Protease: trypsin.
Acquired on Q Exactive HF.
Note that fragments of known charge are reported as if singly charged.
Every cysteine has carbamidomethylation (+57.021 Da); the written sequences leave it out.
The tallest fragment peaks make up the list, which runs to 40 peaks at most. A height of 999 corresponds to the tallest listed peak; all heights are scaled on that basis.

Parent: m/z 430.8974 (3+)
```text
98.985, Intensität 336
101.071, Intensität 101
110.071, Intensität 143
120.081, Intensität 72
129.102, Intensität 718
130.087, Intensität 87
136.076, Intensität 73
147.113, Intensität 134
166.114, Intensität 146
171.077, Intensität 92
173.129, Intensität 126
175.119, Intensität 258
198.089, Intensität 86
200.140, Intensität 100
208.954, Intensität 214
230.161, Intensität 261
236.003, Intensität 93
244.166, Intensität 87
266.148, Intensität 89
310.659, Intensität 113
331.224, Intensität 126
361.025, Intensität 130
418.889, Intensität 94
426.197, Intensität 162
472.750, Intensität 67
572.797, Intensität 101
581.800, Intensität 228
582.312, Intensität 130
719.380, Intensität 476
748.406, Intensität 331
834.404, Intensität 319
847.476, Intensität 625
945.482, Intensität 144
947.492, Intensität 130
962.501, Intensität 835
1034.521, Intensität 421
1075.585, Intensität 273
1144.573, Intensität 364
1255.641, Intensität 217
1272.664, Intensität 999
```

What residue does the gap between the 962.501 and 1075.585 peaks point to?
Subtraction gives 113.084, which matches the residue mass of leucine or isoleucine (L/I) (113.084).

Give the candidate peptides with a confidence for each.
QSLDVSSDRRK, 0.99

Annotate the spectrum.
147.113 -> y1, 230.161 -> y3++, 748.406 -> y6, 847.476 -> y7, 962.501 -> y8, 1075.585 -> y9, 1144.573 -> b10, 129.102 -> y1-H2O, 130.087 -> y1-NH3, 945.482 -> y8-NH3, 472.750 -> y8-H2O++, 198.089 -> b2-H2O, 426.197 -> b4-H2O, 101.071 -> a1